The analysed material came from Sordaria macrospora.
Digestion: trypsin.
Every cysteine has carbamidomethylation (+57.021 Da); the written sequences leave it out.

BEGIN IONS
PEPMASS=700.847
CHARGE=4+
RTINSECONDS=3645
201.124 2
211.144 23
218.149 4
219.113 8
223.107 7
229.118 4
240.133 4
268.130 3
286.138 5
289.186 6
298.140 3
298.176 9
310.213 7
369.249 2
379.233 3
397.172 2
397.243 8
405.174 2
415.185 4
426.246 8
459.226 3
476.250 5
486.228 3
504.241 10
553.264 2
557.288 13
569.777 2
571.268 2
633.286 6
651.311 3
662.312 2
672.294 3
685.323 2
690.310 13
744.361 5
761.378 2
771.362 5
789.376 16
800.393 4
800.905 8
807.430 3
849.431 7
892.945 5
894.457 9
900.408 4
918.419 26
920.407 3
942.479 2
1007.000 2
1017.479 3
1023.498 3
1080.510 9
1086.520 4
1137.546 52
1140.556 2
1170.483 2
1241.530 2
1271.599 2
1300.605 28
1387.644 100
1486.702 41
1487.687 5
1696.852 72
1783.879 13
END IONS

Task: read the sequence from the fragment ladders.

Given a precursor m/z of 700.847 and a charge of 4+, the neutral mass equals 2799.359 Da.

With water plus a proton (19.018) as the starting point, the y ladder from the C-terminus reads:
y2 218.149: +199.131 = possibly A + K (order not shown)
y3 289.186: +71.037 = A
y4 426.246: +137.060 = H
y5 557.288: +131.042 = M
y7 807.430: +250.142 = possibly H + L/I (order not shown)
y8 894.457: +87.027 = S
y9 1023.498: +129.041 = E
y10 1080.510: +57.012 = G
y11 1137.546: +57.036 = G
y12 1300.605: +163.059 = Y
y13 1387.644: +87.039 = S
y14 1486.702: +99.058 = V
y16 1696.852: +210.150 = possibly L/I + P (order not shown)
y17 1783.879: +87.027 = S
From the last y ion up to MH+: 1016.49 = unidentified residues

b ladder (N-terminus first), start = proton (1.007):
b2 219.113: +218.106 = possibly A + F (order not shown)
b 405.174: +186.061 = possibly W, or A + D, or E + G (order not shown)
b 504.241: +99.067 = V
b 633.286: +129.045 = E
b 690.310: +57.024 = G
b 789.376: +99.066 = V
b 918.419: +129.043 = E
b 1017.479: +99.060 = V

Putting the steps together: (218.106 Da)(186.061 Da)VEGVEVS(210.150 Da)VSYGGES(250.142 Da)MHA(199.131 Da). This is not a full sequence.

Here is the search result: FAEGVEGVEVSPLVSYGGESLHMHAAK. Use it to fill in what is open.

FA weighs 218.106, for the gap of 218.106.
EG weighs 186.064, for the gap of 186.061.
PL weighs 210.137, for the gap of 210.150.
LH weighs 250.143, for the gap of 250.142.
AK weighs 199.132, for the gap of 199.131.
Total: 2799.354 Da calculated, 2799.359 Da from the precursor.

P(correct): 99%
Peak assignments:
  218.149 y2
  289.186 y3
  426.246 y4
  557.288 y5
  807.430 y7
  894.457 y8
  1023.498 y9
  1080.510 y10
  1137.546 y11
  1300.605 y12
  1387.644 y13
  1486.702 y14
  800.393 y15(2+)
  1696.852 y16
  1783.879 y17
  219.113 b2
  405.174 b4
  504.241 b5
  633.286 b6
  690.310 b7
  789.376 b8
  918.419 b9
  1017.479 b10
  201.124 y2-17
  685.323 y13-18(2+)
  1140.556 y22-17(2+)
  486.228 b5-18
  672.294 b7-18
  771.362 b8-18
  900.408 b9-18
  1086.520 b11-18
  476.250 a5
  662.312 a7
  761.378 a8
  211.144 internal PL
  229.118 internal VE
  268.130 internal EGV-18
  286.138 internal EGV
  298.176 internal SPL
  310.213 internal PLV
  397.243 internal VSPL